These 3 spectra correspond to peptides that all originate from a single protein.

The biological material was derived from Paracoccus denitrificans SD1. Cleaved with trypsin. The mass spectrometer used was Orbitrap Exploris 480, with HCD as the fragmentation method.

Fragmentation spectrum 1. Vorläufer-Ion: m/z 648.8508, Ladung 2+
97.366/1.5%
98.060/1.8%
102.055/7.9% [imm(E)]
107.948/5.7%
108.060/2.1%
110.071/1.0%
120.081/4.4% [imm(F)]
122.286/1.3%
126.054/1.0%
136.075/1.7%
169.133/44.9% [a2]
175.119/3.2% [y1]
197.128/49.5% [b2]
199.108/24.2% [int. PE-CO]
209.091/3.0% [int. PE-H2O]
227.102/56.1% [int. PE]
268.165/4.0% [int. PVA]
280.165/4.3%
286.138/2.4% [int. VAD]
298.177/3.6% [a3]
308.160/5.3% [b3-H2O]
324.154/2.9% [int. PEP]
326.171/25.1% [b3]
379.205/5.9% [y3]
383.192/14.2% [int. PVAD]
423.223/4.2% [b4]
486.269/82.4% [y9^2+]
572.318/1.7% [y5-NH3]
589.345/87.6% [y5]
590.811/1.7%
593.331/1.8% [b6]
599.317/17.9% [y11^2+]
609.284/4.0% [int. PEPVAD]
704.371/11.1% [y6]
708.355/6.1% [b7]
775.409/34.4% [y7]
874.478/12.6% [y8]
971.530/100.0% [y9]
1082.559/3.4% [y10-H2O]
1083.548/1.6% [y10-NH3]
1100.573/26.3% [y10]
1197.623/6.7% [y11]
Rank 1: VPEPVADPLGFR - 0.99

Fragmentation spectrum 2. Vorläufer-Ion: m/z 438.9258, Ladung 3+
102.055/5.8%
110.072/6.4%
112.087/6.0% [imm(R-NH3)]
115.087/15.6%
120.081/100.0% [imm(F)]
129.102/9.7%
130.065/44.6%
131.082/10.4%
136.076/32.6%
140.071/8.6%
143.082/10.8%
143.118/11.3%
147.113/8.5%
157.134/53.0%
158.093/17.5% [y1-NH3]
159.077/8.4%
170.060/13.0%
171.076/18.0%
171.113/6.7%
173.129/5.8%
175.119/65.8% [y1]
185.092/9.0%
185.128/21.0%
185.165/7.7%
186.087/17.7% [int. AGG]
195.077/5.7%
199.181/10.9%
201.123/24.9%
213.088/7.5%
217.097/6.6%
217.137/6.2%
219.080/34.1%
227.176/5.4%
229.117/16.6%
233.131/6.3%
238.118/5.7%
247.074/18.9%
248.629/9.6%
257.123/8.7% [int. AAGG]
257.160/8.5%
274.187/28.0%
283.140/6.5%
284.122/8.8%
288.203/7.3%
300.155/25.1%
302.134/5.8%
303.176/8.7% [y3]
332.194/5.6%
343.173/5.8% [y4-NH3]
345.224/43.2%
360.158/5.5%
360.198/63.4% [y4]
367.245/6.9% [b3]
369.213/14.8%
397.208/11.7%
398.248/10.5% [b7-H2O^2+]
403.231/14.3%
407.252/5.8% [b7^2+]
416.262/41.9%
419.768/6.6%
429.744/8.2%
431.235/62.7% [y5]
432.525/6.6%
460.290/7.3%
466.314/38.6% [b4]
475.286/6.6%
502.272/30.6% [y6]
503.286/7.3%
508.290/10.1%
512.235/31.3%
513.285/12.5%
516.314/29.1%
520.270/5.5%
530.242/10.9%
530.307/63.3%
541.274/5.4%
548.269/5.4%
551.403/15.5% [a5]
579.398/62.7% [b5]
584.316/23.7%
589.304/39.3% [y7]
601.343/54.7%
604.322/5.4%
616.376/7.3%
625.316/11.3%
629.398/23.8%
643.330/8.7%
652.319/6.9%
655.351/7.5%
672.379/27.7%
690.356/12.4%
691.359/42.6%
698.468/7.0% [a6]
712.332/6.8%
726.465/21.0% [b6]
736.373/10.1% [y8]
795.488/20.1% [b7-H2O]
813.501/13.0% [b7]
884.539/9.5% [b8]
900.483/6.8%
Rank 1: RPLVLFSAAGGAR - 0.99

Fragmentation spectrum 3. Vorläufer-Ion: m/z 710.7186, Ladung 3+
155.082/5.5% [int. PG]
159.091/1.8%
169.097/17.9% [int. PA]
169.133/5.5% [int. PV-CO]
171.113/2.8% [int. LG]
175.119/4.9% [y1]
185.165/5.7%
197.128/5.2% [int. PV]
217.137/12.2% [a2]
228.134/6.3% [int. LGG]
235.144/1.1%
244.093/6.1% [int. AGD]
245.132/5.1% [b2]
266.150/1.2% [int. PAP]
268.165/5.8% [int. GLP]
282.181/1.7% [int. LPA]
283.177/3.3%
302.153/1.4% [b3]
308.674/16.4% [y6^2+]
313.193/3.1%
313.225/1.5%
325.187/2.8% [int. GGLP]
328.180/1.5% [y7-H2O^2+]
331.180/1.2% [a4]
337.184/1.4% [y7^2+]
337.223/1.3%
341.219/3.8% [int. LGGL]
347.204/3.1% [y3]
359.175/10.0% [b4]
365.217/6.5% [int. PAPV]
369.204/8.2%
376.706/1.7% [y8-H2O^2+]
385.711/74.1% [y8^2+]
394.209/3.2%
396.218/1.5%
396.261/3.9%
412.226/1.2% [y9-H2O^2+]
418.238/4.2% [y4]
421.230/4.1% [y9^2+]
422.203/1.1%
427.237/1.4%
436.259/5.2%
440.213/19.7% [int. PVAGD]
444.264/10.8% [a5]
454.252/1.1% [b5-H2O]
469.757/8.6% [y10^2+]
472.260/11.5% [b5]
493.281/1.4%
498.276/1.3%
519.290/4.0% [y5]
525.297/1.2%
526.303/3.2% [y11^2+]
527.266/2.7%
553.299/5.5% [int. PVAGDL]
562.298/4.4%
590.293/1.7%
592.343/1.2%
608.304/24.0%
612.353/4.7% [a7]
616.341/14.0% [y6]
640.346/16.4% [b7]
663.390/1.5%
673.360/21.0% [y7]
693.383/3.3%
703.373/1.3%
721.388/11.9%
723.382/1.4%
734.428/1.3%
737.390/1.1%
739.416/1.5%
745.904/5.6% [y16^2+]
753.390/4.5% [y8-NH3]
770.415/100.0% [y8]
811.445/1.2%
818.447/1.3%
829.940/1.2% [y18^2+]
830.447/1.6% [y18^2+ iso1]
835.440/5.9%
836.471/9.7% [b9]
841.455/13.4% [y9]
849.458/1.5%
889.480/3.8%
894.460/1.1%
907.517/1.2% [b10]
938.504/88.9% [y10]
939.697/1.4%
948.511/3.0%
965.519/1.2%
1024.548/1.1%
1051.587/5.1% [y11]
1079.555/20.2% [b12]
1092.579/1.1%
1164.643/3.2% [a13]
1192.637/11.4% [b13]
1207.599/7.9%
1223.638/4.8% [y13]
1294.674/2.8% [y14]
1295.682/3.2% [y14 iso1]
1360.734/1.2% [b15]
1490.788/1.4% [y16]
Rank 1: MLGGLPAPVAGDLPAPGPTATAR - 0.99

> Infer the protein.
Acetyl-coenzyme A carboxylase carboxyl transferase subunit beta (accD, A1B3I5).

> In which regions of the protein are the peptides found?
VPEPVADPLGFR (77-88), RPLVLFSAAGGAR (156-168), MLGGLPAPVAGDLPAPGPTATAR (278-300).

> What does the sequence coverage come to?
15% of the protein: 48 of 313 residues.